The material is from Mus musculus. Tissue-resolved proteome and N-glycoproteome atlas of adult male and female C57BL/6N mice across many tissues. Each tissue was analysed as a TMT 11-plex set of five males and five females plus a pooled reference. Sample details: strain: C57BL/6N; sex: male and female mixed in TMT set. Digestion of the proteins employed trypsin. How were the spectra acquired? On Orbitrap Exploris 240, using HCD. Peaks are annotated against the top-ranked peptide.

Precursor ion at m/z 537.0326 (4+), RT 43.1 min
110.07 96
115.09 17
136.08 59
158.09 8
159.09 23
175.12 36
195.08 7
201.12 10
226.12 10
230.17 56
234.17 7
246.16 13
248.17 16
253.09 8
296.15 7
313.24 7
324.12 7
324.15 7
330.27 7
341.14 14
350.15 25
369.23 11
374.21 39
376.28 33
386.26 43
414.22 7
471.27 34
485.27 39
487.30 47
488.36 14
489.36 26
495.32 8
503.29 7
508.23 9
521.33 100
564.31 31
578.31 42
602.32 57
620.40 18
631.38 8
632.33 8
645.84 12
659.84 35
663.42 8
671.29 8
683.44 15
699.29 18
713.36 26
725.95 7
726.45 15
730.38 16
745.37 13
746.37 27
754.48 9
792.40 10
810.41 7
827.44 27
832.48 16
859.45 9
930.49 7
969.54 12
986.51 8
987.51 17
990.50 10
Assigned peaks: 175.12 -> y1 +R, 246.16 -> y2 +A, 374.21 -> y3 +Q, 487.30 -> y4 +L, 602.32 -> y5 +D, 730.38 -> y6 +Q, 827.44 -> y7 +P, 414.22 -> y7^2, 990.50 -> y8 +Y, 521.33 -> b2 +YK[TMT6plex], 620.40 -> b3 +V, 832.48 -> b5 +PD, 969.54 -> b6 +H, 485.27 -> b6^2, 578.31 -> b7^2 +W, 659.84 -> b8^2 +Y, 158.09 -> y1-17, 713.36 -> y6-17, 810.41 -> y7-17, 226.12 -> PQ internal, 253.09 -> DH internal, 296.15 -> HW-28 internal, 324.15 -> HW internal, 341.14 -> PQD internal, 350.15 -> PDH internal, 699.29 -> PDHWY internal, 110.07 -> imm H, 136.08 -> imm Y, 159.09 -> imm W, 230.17 -> tag ion
Peptide call: YK[TMT6plex]VPDHWYPQDLQAR
Match confidence: confident
Modified residues: a TMT 6/10/11-plex tag on K2
Formula: C97[13C]4H146N25[15N]O26
Bonds covered: 12 of 14
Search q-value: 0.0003
Protein: Glutathione S-transferase theta-1 (Gstt1, Q64471)
Protein positions: 78-92
Protein's organism: Mus musculus
Residues whose order the peaks leave open: Y1-K2, P4-D5